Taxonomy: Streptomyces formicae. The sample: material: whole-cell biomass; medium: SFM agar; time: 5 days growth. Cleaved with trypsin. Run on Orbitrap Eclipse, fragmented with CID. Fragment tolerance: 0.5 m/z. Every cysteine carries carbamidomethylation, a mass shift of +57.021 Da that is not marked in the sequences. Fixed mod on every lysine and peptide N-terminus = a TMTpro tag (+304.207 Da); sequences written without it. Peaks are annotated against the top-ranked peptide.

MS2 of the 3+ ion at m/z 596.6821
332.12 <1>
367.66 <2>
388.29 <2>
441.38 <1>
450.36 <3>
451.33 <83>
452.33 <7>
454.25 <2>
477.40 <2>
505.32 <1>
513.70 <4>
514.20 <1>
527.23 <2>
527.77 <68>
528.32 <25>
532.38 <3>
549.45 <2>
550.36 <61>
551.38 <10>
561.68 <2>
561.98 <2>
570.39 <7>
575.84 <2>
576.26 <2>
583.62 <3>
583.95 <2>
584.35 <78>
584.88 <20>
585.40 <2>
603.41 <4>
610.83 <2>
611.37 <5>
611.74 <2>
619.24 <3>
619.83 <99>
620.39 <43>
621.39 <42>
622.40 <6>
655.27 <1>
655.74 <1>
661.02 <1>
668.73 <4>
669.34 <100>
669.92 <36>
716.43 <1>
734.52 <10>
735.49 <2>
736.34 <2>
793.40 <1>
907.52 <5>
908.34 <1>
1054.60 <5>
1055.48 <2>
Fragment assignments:
y1	451.33
y2	550.36
y3	621.39
y4	734.52
b5	793.40
b6	907.52
b6^2	454.25
b7	1054.60
b7^2	527.77
b8^2	584.35
b9^2	619.83
b10^2	669.34
y2-H2O	532.38
y3-H2O	603.41
b5-H2O^2	388.29
b9-H2O^2	610.83
y1 M+1	452.33
y2 M+1	551.38
y3 M+1	622.40
y4 M+1	735.49
b6 M+1	908.34
b7 M+1	1055.48
Peptide: GNPYGNFLAVK, firm
Formula: C71[13C]14H132N16[15N]4O21
Monoisotopic mass: 1787.0227 Da
Mass error: +1.0 ppm
Matched intensity: 76%
Bonds covered: 6 of 10
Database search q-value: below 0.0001
Protein: Lipoprotein (KY5_1344c, A0A291Q426)
Measured neutral mass: 1787.024 Da
Residues whose order the peaks leave open: G1-G5